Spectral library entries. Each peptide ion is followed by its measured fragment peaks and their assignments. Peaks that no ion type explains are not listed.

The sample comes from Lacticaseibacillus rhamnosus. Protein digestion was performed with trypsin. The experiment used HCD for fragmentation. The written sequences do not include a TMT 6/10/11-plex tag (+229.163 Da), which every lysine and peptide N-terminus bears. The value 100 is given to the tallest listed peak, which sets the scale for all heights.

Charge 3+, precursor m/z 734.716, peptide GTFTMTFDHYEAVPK
1) 473.329 100 "y(2)"
2) 110.071 64 "imm H"
3) 1130.539 41 "b(8)"
4) 634.803 21 "b(9)^2+ 13C"
5) 634.304 20 "b(9)^2+"
6) 772.477 19 "y(5)"
7) 780.358 18 "b(11)^2+"
8) 643.436 14 "y(4)"
9) 816.374 14 "b(12)^2+ 13C"
10) 815.875 12 "b(12)^2+"
11) 572.400 10 "y(3)"
12) 230.170 10 "intact tag"
13) 935.545 9 "y(6)"
14) 376.276 9 "y(1)"
15) 868.443 9 "b(6)"
16) 715.837 8 "b(10)^2+"
17) 767.394 7 "b(5)"
18) 636.355 7 "b(4)"
19) 120.081 7 "imm F"
20) 850.433 6 "b(6)-H2O"
21) 536.803 5 "y(7)^2+"
22) 364.150 5 "int. TFD"
23) 253.093 4 "int. DH"
24) 501.209 4 "int. TFDH"
25) 225.098 4 "int. DH-CO"
26) 136.076 4 "imm Y"
27) 535.310 4 "b(3)"
28) 754.463 4 "y(5)-H2O"
29) 301.129 3 "int. HY"
30) 728.714 3 "parent-H2O^3+"
31) 729.037 3 "parent-NH3^3+"
Probability: 0.99

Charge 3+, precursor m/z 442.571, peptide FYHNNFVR
1) 110.071 100 "imm H"
2) 540.302 68 "b(2)"
3) 377.240 43 "b(1)"
4) 649.339 31 "y(5)"
5) 175.119 20 "y(1)"
6) 436.896 20 "parent-NH3^3+"
7) 136.076 15 "imm Y"
8) 396.205 15 "b(4)^2+"
9) 230.171 14 "intact tag"
10) 535.301 14 "y(4)"
11) 421.257 13 "y(3)"
12) 512.308 12 "a(2)"
13) 339.183 9 "b(3)^2+"
14) 632.316 9 "y(5)-NH3"
15) 229.094 9 "int. NN"
16) 349.245 8 "a(1)"
17) 120.081 7 "imm F"
18) 453.225 7 "b(5)^2+"
Probability: 0.99

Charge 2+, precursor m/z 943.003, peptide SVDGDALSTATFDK
1) 376.276 100 "y(1)"
2) 531.298 69 "b(3)"
3) 703.345 65 "b(5)"
4) 230.170 63 "intact tag"
5) 1354.706 37 "y(11)"
6) 1182.653 35 "y(9)"
7) 998.536 28 "y(7)"
8) 933.997 28 "parent-H2O^2+"
9) 774.383 27 "b(6)"
10) 887.466 25 "b(7)"
11) 1509.729 25 "b(13)"
12) 739.418 21 "y(4)"
13) 317.202 21 "b(1)"
14) 416.271 18 "b(2)"
15) 491.302 16 "y(2)"
16) 911.505 14 "y(6)"
17) 810.458 13 "y(5)"
18) 1469.734 13 "y(12)"
19) 638.372 12 "y(3)"
20) 1111.621 12 "y(8)"
21) 1146.586 11 "b(10)"
22) 1075.545 11 "b(9)"
23) 388.276 9 "a(2)"
24) 1057.537 8 "b(9)-H2O"
25) 1568.810 8 "y(13)"
26) 974.501 8 "b(8)"
27) 1247.637 7 "b(11)"
28) 956.483 5 "b(8)-H2O"
29) 859.474 5 "a(7)"
30) 746.390 5 "a(6)"
Probability: 0.99

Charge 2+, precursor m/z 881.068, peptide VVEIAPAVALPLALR
1) 557.350 100 "b(3)"
2) 329.239 95 "b(1)"
3) 1020.658 95 "y(10)"
4) 741.471 87 "b(5)"
5) 230.170 71 "intact tag"
6) 670.435 64 "b(4)"
7) 1091.694 61 "y(11)"
8) 1433.894 58 "y(14) 13C"
9) 1432.890 50 "y(14)"
10) 301.244 44 "a(1)"
11) 428.307 44 "b(2)"
12) 1334.824 34 "y(13) 13C"
13) 175.119 33 "y(1)"
14) 1333.823 32 "y(13)"
15) 1204.779 32 "y(12)"
16) 1192.751 17 "b(10)"
17) 569.377 16 "y(5)"
18) 1079.667 15 "b(9)"
19) 552.350 14 "y(5)-NH3"
20) 529.356 12 "a(3)"
21) 909.563 12 "b(7)"
22) 642.440 12 "a(4)"
23) 1008.631 11 "b(8)"
24) 282.181 11 "int. IAP"
25) 400.313 10 "a(2)"
26) 753.499 8 "y(7)"
27) 211.144 6 "int. LP"
28) 339.203 6 "int. APAV"
29) 682.461 6 "y(6)"
30) 169.097 6 "int. AP"
31) 268.166 5 "int. PAV"
32) 872.061 5 "parent-H2O^2+"
33) 395.265 5 "int. ALPL"
34) 713.476 5 "a(5)"
35) 183.149 5 "int. LP-CO"
36) 452.287 4 "int. PAVAL"
37) 852.569 4 "y(8)"
38) 288.202 4 "y(2)"
39) 923.605 4 "y(9)"
40) 342.212 3 "y(3)-NH3"
41) 1003.636 3 "y(10)-NH3"
42) 271.177 3 "y(2)-NH3"
Probability: 0.99

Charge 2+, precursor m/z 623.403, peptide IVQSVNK
1) 230.170 100 "intact tag"
2) 343.254 66 "b(1)"
3) 903.546 65 "y(6)"
4) 315.259 38 "a(1)"
5) 442.323 38 "b(2)"
6) 676.420 34 "y(4)"
7) 804.478 32 "y(5)"
8) 614.890 26 "parent-NH3^2+"
9) 490.319 24 "y(2)"
10) 570.380 21 "b(3)"
11) 376.275 21 "y(1)"
12) 657.411 15 "b(4)"
13) 589.386 13 "y(3)"
14) 870.526 12 "b(6)"
15) 756.481 11 "b(5)"
16) 614.395 8 "parent-H2O^2+"
17) 787.453 8 "y(5)-NH3"
18) 786.466 6 "y(5)-H2O"
19) 542.385 5 "a(3)"
20) 414.330 5 "a(2)"
21) 738.468 4 "b(5)-H2O"
22) 473.292 3 "y(2)-NH3"
Probability: 0.99